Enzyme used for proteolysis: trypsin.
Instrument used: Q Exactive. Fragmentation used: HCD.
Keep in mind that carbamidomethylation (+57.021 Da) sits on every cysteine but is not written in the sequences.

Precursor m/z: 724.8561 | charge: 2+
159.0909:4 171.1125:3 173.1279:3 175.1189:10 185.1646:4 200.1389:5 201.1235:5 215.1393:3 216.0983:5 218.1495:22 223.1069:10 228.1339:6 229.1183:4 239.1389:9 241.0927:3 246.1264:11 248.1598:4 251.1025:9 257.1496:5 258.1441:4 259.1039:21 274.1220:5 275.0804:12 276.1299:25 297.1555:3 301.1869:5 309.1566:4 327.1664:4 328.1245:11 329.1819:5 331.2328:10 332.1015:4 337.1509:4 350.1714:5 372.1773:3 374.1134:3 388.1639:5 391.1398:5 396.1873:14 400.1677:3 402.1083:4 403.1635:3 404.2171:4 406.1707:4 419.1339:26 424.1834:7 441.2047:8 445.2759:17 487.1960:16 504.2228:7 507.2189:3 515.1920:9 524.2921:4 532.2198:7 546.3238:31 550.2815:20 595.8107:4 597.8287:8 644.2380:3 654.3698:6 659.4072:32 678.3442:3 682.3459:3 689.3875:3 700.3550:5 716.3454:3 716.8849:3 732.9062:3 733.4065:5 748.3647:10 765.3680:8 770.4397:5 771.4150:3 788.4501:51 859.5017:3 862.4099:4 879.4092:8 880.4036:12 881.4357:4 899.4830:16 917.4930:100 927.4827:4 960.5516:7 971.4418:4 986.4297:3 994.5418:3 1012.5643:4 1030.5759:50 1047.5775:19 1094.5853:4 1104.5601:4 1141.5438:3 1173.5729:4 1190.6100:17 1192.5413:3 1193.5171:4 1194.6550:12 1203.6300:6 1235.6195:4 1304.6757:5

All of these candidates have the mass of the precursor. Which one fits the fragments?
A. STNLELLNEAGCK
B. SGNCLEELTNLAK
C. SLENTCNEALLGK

(B)
Totals of matched b and y ions: 2 for A, 13 for B and 1 for C.

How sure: secure, 99%
Fragment matches: 917.4930 y8, 788.4501 y7, 1030.5759 y9, 659.4072 y6, 546.3238 y5, 419.1339 b4, 218.1495 y2, 259.1039 b3, 1190.6100 y10, 445.2759 y4, 899.4830 y8-H2O, 275.0804 NC internal, 246.1264 CL-CO internal, 331.2328 y3, 515.1920 b5-NH3, 504.2228 a5, 532.2198 b5, 228.1339 NL internal, 329.1819 LTN internal, 200.1389 y2-H2O, 216.0983 TN internal, 274.1220 CL internal, 391.1398 a4, 770.4397 y7-H2O, 388.1639 NCL internal, 201.1235 y2-NH3, 332.1015 GNC internal, 402.1083 b4-NH3, 1012.5643 y9-H2O, 1173.5729 y10-NH3, 595.8107 y10²⁺, 644.2380 b6-NH3, 403.1635 CLE internal, 372.1773 LEE internal, 716.3454 precursor-NH3²⁺, 215.1393 LT internal, 241.0927 b3-H2O, 986.4297 b9-H2O